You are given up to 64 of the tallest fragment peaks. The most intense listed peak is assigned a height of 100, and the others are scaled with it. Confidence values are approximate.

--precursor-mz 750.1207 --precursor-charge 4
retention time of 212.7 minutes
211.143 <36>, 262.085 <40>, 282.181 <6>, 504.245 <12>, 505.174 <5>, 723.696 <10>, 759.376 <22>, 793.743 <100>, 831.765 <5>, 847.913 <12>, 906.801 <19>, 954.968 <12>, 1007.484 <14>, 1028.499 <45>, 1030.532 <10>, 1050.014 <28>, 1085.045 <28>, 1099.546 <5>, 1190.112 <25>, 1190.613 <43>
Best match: TC[Carbamidomethyl]QDLPIIFDVTHALQNRDPSGAASGGR at M+1, probability 50% / TC[Carbamidomethyl]EDLPIIFDVTHALQNRDPSGAASGGR, probability 35%
Another sequence also explains some of the peaks.
Neutral mass: 2996.454 Da (M+1 peak)
Identified fragments, assuming the first: 211.143 (int(LP)) | 262.085 (b2) | 505.174 (b4) | 723.696 (y21³⁺) | 759.376 (y9) | 793.743 (y23³⁺) | 847.913 (y17²⁺) | 954.968 (y19²⁺) | 1028.499 (y20²⁺) | 1085.045 (y21²⁺) | 1190.112 (y23²⁺) | 1190.613 (y23²⁺ isotope)

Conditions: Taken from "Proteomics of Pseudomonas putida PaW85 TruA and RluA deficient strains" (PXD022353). Biological source: Pseudomonas putida KT2440. Sample conditions: strain: PaW85 (KT2440 isogenic); material: whole cells; genotype: wild type; medium: M9 glucose + casamino acids; time: mid-log phase. The protease used was trypsin. For these measurements the instrument was LTQ Orbitrap XL.